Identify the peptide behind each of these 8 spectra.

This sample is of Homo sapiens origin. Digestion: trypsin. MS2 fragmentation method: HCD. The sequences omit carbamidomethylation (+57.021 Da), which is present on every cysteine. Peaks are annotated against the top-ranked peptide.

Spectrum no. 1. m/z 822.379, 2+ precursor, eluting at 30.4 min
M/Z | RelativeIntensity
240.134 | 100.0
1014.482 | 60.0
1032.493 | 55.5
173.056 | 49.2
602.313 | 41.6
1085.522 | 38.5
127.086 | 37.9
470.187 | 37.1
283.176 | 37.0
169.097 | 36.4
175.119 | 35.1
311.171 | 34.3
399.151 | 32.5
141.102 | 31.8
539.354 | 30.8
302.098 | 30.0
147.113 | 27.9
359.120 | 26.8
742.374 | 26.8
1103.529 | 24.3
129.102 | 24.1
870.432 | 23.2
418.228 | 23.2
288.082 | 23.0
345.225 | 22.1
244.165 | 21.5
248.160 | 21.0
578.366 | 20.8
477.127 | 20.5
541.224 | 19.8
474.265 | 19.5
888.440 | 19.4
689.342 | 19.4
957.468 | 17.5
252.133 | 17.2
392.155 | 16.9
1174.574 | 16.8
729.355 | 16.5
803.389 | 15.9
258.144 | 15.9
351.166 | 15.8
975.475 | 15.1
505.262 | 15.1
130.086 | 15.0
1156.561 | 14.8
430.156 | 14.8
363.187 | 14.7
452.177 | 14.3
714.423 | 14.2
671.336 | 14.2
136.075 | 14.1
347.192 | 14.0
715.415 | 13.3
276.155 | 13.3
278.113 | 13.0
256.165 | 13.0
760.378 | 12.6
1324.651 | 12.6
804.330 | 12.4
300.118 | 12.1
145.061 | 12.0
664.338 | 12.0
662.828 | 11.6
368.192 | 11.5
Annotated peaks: 147.113 y1 +K; 276.155 y2 +E; 347.192 y3 +A; 418.228 y4 +A; 505.262 y5 +S; 602.313 y6 +P; 689.342 y7 +S; 760.378 y8 +A; 888.440 y10 +GA; 975.475 y11 +S; 1032.493 y12 +G; 1103.529 y13 +A; 1174.574 y14 +A; 173.056 b1 +[+43.0058]-E; 302.098 b2 +E; 399.151 b3 +P; 470.187 b4 +A; 541.224 b5 +A; 129.102 y1-H2O; 130.086 y1-NH3; 258.144 y2-H2O; 671.336 y7-H2O; 742.374 y8-H2O; 870.432 y10-H2O; 957.468 y11-H2O; 1014.482 y12-H2O; 1085.522 y13-H2O; 1156.561 y14-H2O; 1324.651 y16-H2O; 662.828 y16-H2O^2; 452.177 b4-H2O; 145.061 a1; 141.102 int PA-CO; 169.097 int PA; 240.134 int PAA; 311.171 int PAAA; 368.192 int PAAAG
Peptide: [+43.0058]-EEPAAAGSGAASPSAAEK (confidence 0.99)
Cleavages seen: 16 of 17 | Protein match: Myristoylated alanine-rich C-kinase substrate (MARCKS, P29966) | Taxon: Homo sapiens

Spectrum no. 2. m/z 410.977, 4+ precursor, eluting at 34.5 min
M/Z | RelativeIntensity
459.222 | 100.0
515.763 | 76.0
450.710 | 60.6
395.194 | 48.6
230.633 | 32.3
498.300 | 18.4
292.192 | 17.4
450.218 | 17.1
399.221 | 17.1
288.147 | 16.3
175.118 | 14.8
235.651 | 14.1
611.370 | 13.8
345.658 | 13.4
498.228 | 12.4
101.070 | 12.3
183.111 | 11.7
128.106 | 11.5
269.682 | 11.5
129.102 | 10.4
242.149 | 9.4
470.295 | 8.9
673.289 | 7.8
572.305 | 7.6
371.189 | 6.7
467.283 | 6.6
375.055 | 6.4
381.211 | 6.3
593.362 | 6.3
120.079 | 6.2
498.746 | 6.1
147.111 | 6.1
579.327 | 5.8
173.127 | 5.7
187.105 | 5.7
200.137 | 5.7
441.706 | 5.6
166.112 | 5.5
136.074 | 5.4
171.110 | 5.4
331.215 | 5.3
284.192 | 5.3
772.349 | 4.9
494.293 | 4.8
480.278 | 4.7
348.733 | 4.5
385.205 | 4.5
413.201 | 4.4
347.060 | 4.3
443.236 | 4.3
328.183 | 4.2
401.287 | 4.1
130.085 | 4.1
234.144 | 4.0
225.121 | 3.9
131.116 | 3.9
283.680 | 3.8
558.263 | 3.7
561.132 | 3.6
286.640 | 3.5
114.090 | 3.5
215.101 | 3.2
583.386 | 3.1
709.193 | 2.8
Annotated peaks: 175.118 y1 +R; 331.215 y2 +R; 166.112 y2^2; 230.633 y3^2 +E; 288.147 y4^2 +D; 345.658 y5^2 +D; 395.194 y6^2 +V; 459.222 y7^2 +Q; 515.763 y8^2 +L; 572.305 y9^2 +L; 284.192 b2 +[+42.0106]-LK; 399.221 b3 +D; 611.370 b5 +VL; 443.236 y3-NH3; 558.263 y4-NH3; 673.289 y5-NH3; 772.349 y6-NH3; 450.218 y7-H2O^2; 450.710 y7-NH3^2; 381.211 b3-H2O; 480.278 b4-H2O; 593.362 b5-H2O; 128.106 a1; 187.105 int DV-CO; 215.101 int DV; 242.149 int LQ; 328.183 int DVL; 101.070 immonium Q
Peptide: [+42.0106]-LKDVLLQVDDERR (confidence 0.99)
Cleavages seen: 11 of 12 | Protein match: Myosin-9 (MYH9, P35579) | Taxon: Homo sapiens

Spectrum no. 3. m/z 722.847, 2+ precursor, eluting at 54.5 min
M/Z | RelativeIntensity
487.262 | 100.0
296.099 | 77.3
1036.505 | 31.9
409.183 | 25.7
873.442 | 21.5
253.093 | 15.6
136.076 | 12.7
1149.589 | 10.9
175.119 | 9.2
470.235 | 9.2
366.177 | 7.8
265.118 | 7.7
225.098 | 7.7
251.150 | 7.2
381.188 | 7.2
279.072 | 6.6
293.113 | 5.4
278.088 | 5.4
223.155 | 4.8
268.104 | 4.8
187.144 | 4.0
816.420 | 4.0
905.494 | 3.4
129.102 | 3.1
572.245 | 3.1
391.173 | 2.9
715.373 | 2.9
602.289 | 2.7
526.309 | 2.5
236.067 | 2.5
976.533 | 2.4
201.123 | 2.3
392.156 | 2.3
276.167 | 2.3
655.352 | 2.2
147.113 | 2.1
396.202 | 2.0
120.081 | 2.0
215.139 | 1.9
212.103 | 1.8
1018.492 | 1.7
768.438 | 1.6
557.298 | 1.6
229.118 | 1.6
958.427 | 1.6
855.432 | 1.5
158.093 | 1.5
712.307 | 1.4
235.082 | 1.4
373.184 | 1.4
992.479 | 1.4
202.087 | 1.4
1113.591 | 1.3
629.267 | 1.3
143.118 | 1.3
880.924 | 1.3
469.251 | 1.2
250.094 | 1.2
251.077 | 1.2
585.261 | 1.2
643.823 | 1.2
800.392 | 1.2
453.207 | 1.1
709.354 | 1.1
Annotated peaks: 175.119 y1 +R; 276.167 y2 +T; 487.262 y4 +PN; 602.289 y5 +D; 715.373 y6 +L; 816.420 y7 +T; 873.442 y8 +G; 1036.505 y9 +Y; 1149.589 y10 +L; 643.823 y11^2 +H; 296.099 b2 +[+43.0058]-DH; 409.183 b3 +L; 572.245 b4 +Y; 629.267 b5 +G; 958.427 b8 +TLD; 585.261 b10^2 +PN; 158.093 y1-NH3; 373.184 y3-NH3; 469.251 y4-H2O; 470.235 y4-NH3; 855.432 y8-H2O; 1018.492 y9-H2O; 278.088 b2-H2O; 391.173 b3-H2O; 712.307 b6-H2O; 268.104 a2; 381.188 a3; 187.144 int TL-CO; 201.123 int LD-CO; 212.103 int PN; 215.139 int TL; 223.155 int HL-CO; 229.118 int LD; 251.150 int HL; 136.076 immonium Y
Peptide: [+43.0058]-DHLYGTLDPNTR (confidence 0.99)
Cleavages seen: 10 of 11 | Protein match: Cytoplasmic dynein 1 heavy chain 1 (DYNC1H1, Q14204) | Taxon: Homo sapiens

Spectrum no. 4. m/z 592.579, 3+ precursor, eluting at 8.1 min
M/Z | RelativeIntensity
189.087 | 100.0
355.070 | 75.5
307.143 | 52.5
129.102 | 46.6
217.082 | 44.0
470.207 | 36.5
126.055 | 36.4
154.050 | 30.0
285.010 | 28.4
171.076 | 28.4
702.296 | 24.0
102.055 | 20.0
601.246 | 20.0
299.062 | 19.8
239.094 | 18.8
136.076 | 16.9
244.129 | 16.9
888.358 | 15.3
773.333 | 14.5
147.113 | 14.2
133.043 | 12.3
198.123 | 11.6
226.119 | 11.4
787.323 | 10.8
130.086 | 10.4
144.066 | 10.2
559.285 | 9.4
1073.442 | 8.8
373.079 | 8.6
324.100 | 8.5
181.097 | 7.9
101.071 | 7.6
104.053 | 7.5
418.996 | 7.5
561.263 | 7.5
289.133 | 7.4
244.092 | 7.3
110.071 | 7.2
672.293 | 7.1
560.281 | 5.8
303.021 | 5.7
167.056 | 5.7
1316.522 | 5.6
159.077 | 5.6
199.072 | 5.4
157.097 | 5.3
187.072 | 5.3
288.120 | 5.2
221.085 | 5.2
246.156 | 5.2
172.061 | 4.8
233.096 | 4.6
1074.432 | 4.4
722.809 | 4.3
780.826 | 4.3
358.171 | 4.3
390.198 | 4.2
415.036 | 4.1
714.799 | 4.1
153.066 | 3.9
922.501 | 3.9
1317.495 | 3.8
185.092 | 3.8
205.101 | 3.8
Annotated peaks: 147.113 y1 +K; 307.143 y2 +C; 470.207 y3 +Y; 601.246 y4 +M; 702.296 y5 +T; 773.333 y6 +A; 1073.442 y9 +GQD; 1316.522 y11 +NE; 722.809 y12^2 +K; 217.082 b2 +SE; 1074.432 b10; 129.102 y1-H2O; 130.086 y1-NH3; 289.133 y2-H2O; 199.072 b2-H2O; 189.087 a2; 888.358 precursor^2; 159.077 int EG-CO; 187.072 int EG; 205.101 int TM-CO; 233.096 int TM; 244.092 int NE; 244.129 int N[+0.9840]K; 288.120 int DAT; 324.100 int YC; 358.171 int N[+0.9840]KN; 101.071 immonium Q; 102.055 immonium E; 104.053 immonium M; 133.043 immonium C(cam); 136.076 immonium Y
Peptide: SEN[+0.9840]KNEGQDATMYCK (confidence 0.90); or SENKN[+0.9840]EGQDATMYCK (confidence 0.05)
Cleavages seen: 10 of 14 | Protein match: Neuroplastin (NPTN, Q9Y639) | Taxon: Homo sapiens

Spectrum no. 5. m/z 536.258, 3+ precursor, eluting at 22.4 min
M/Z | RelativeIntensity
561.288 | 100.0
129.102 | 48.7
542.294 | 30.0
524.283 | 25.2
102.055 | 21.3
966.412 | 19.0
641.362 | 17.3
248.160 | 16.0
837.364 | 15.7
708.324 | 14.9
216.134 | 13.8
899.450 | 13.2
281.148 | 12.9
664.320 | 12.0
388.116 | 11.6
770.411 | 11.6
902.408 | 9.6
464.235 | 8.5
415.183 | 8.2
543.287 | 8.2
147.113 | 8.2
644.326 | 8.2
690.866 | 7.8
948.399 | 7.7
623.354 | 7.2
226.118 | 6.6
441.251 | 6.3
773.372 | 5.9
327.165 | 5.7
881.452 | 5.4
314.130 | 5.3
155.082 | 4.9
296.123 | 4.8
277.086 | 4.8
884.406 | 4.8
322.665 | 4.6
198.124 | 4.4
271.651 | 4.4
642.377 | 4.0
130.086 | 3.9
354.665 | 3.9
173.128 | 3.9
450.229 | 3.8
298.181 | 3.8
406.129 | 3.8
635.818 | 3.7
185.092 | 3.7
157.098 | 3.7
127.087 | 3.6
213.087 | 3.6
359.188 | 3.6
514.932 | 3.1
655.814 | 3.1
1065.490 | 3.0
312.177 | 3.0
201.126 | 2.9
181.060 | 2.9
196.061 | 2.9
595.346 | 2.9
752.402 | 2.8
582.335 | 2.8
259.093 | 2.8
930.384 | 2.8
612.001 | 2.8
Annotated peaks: 147.113 y1 +K; 248.160 y2 +T; 464.235 y4 +SE; 561.288 y5 +P; 281.148 y5^2; 708.324 y6 +M[+15.9949]; 354.665 y6^2; 837.364 y7 +E; 966.412 y8 +E; 216.134 b2 +SK; 441.251 b5 +GPA; 542.294 b6 +T; 271.651 b6^2; 641.362 b7 +V; 770.411 b8 +E; 899.450 b9 +E; 450.229 b9^2; 129.102 y1-H2O; 130.086 y1-NH3; 644.326 y6-CH4SO; 322.665 y6-CH4SO^2; 773.372 y7-CH4SO; 902.408 y8-CH4SO; 948.399 y8-H2O; 198.124 b2-H2O; 524.283 b6-H2O; 623.354 b7-H2O; 312.177 b7-H2O^2; 752.402 b8-H2O; 127.087 int GP-CO; 155.082 int GP; 157.098 int PS-CO; 185.092 int PS; 226.118 int GPA; 259.093 int EE; 277.086 int EM[+15.9949]; 327.165 int GPAT; 388.116 int EEM[+15.9949]-H2O; 406.129 int EEM[+15.9949]; 415.183 int PSET; 102.055 immonium E
Peptide: SKGPATVEEM[+15.9949]PSETK (confidence 0.99)
Cleavages seen: 10 of 14 | Protein match: PDZ domain-containing protein GIPC2 (GIPC2, Q8TF65) | Taxon: Homo sapiens

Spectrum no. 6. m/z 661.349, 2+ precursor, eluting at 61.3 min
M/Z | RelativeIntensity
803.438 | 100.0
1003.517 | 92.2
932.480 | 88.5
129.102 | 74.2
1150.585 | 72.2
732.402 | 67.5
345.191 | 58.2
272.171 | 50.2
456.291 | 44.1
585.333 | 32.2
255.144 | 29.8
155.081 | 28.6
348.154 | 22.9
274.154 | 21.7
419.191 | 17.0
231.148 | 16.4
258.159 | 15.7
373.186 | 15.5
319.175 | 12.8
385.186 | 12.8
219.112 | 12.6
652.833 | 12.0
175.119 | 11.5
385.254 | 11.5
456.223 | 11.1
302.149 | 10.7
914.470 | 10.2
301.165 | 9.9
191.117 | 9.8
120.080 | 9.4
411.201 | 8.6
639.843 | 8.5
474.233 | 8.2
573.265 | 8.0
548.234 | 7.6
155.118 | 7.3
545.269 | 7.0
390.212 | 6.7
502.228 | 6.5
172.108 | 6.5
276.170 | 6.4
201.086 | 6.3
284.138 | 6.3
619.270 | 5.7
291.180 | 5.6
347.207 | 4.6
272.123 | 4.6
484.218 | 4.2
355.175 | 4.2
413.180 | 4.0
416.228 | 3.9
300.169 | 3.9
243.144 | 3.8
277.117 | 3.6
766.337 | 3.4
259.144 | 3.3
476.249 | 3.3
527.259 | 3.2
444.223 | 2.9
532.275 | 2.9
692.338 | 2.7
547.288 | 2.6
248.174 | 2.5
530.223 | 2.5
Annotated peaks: 175.119 y1 +R; 272.171 y2 +P; 385.254 y3 +I; 456.291 y4 +A; 585.333 y5 +E; 732.402 y6 +F; 803.438 y7 +A; 932.480 y8 +E; 1003.517 y9 +A; 1150.585 y10 +F; 172.108 b1 +[+43.0058]-K; 319.175 b2 +F; 390.212 b3 +A; 255.144 y2-NH3; 914.470 y8-H2O; 301.165 b2-H2O; 302.149 b2-NH3; 373.186 b3-NH3; 502.228 b4-NH3; 573.265 b5-NH3; 291.180 a2; 652.833 precursor-NH3^2; 191.117 int FA-CO; 201.086 int AE; 219.112 int FA; 272.123 int AEA; 277.117 int FE; 348.154 int FAE; 419.191 int FAEA; 120.080 immonium F
Peptide: [+43.0058]-KFAEAFEAIPR (confidence 0.99)
Cleavages seen: 10 of 10 | Protein match: T-complex protein 1 subunit theta (CCT8, P50990) | Taxon: Homo sapiens

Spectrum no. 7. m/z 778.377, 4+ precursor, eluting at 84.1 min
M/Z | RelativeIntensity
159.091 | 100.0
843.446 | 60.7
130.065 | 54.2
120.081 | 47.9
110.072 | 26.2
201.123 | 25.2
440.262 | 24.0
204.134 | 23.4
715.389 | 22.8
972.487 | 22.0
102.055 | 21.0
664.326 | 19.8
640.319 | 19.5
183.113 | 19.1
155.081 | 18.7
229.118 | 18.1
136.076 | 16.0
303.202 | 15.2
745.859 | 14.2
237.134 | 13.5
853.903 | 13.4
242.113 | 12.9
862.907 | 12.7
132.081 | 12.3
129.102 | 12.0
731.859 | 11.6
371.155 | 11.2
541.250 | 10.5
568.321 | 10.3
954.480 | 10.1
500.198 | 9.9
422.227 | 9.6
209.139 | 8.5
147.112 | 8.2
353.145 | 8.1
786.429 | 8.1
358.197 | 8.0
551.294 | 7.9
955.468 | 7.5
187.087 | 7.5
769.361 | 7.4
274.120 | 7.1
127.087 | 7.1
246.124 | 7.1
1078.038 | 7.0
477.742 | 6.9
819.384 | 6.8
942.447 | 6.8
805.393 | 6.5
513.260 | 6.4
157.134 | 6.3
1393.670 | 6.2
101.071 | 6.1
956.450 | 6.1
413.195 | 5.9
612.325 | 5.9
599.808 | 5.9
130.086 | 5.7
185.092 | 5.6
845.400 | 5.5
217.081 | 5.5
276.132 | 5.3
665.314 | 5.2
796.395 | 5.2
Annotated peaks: 147.112 y1 +K; 204.134 y2 +G; 303.202 y3 +V; 440.262 y4 +H; 568.321 y5 +Q; 715.389 y6 +F; 358.197 y6^2; 786.429 y7 +A; 843.446 y8 +G; 422.227 y8^2; 972.487 y9 +E; 229.118 b2 +LD; 129.102 y1-H2O; 130.086 y1-NH3; 551.294 y5-NH3; 954.480 y9-H2O; 955.468 y9-NH3; 477.742 y9-H2O^2; 769.361 y13-H2O^2; 201.123 a2; 127.087 int PG-CO; 155.081 int PG; 209.139 int HV-CO; 217.081 int SE; 237.134 int HV; 242.113 int PGS; 246.124 int SW-CO; 274.120 int SW; 276.132 int FQ; 371.155 int PGSE; 413.195 int FQH; 500.198 int PGSEE; 101.071 immonium Q; 102.055 immonium E; 110.072 immonium H; 120.081 immonium F; 136.076 immonium Y; 159.091 immonium W
Peptide: LDPGSEETQTLVREYFSWEGAFQHVGK (confidence 0.90)
Cleavages seen: 10 of 26 | Protein match: Elongation factor 1-gamma (EEF1G, P26641) | Taxon: Homo sapiens

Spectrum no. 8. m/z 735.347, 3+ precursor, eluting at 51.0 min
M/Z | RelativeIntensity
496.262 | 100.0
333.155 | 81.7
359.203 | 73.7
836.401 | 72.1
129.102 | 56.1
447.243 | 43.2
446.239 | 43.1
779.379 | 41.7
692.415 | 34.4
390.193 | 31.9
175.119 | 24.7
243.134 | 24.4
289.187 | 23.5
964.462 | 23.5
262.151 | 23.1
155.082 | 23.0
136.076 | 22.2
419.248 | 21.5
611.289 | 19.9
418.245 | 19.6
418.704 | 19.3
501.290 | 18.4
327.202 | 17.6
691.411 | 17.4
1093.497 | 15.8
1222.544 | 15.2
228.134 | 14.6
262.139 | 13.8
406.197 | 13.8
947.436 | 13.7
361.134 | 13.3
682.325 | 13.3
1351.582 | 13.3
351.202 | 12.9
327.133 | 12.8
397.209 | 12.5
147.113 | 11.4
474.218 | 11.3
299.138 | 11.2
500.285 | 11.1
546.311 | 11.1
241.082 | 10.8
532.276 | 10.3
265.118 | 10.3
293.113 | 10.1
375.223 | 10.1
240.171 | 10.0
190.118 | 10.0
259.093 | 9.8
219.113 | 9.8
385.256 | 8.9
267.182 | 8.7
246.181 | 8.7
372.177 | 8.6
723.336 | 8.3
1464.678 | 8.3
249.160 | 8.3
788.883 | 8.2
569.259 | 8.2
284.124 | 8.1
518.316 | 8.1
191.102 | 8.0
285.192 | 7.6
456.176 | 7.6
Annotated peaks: 175.119 y1 +R; 262.151 y2 +S; 359.203 y3 +P; 496.262 y4 +H; 611.289 y5 +D; 682.325 y6 +A; 779.379 y7 +P; 390.193 y7^2; 836.401 y8 +G; 418.704 y8^2; 964.462 y9 +Q; 1093.497 y10 +E; 1222.544 y11 +E; 1351.582 y12 +E; 1464.678 y13 +L; 285.192 b2 +[+43.0058]-KI; 333.155 y6-NH3^2; 947.436 y9-NH3; 474.218 y9-NH3^2; 267.182 b2-H2O; 397.209 b3-NH3; 723.336 b5-NH3; 155.082 int GP; 241.082 int EE-H2O; 243.134 int IE; 259.093 int EE; 265.118 int EY-CO; 284.124 int PAD; 293.113 int EY; 299.138 int YY-CO; 327.133 int YY; 372.177 int LEE; 406.197 int IEY; 456.176 int EYY; 569.259 int IEYY; 136.076 immonium Y
Peptide: [+43.0058]-KIEYYLEEEQGPADHPSR (confidence 0.99)
Cleavages seen: 14 of 17 | Protein match: Centrosomal protein of 41 kDa (CEP41, Q9BYV8) | Taxon: Homo sapiens